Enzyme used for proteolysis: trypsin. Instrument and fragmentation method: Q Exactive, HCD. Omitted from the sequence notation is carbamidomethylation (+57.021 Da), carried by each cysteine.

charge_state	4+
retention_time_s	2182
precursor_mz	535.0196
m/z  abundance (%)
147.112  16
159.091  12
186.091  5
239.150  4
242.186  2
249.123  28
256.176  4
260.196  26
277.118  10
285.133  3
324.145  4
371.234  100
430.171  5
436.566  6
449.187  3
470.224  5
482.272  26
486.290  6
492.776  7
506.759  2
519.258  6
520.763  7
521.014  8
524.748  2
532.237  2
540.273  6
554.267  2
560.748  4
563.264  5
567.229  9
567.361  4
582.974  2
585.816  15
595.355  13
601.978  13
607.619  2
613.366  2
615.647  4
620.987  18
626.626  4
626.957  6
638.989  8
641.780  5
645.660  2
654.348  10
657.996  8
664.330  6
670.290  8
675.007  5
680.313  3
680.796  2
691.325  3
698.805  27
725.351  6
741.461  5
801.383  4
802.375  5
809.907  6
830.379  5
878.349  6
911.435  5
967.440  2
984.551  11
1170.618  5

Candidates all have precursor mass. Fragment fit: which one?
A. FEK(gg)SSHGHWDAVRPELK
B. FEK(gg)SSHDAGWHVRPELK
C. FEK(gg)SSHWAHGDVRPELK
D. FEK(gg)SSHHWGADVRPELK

D
The b and y ions that match come to 16 for A, 16 for B, 16 for C and 20 for D.

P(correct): 99%
Identified fragments: y6 2+ 371.234; a2 249.123; b11 2+ 698.805; y2 260.196; internal VRPE 482.272; y15 3+ 620.987; y1 147.112; y10 2+ 585.816; immonium W 159.091; y9 984.551; b2 277.118; y11 2+ 654.348; y9 2+ 492.776; y14 3+ 540.273; y14 2+ 809.907; b15 3+ 13C 626.957; y11 3+ 436.566; y4 486.290; b3 519.258; y6 741.461; b6 830.379; internal WGAD 430.171; y10 1170.618; b15 3+ 626.626; internal VR 256.176; internal HW 324.145; internal SSHH 449.187; y2-H2O 242.186; internal K(gg)SSH 554.267; b7 967.440